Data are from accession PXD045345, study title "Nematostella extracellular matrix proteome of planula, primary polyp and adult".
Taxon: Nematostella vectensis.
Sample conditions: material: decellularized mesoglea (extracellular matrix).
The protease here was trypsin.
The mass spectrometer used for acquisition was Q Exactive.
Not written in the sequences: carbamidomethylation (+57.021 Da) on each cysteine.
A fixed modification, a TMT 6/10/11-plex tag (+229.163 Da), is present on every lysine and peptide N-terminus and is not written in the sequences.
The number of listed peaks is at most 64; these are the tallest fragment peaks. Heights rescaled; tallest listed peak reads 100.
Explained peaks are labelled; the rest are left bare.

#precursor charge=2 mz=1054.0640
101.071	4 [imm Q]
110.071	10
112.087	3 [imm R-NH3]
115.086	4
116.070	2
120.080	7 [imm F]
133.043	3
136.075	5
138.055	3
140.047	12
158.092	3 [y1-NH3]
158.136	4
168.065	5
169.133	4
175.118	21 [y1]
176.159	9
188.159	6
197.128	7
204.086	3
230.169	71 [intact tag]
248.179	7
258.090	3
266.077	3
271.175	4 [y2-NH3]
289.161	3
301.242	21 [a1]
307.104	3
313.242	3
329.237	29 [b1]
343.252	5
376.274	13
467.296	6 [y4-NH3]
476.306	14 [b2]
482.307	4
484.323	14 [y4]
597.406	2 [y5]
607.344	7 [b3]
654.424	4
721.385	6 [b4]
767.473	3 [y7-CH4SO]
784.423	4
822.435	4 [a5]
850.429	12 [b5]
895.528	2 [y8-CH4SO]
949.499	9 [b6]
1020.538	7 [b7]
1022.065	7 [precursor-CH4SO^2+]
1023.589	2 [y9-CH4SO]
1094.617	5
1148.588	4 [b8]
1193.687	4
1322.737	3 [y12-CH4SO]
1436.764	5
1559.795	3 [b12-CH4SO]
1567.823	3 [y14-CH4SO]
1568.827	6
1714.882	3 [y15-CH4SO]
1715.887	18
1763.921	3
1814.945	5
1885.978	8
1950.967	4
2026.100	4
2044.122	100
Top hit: VFMNEVAQQSM[+15.9949]IPVIR [confident, 99%]
Molecular formula: C90[13C]4H156N23[15N]O26S2
Bonds covered: 11 of 15
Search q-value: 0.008
Order taken from the database: Q9-M11, P13-I15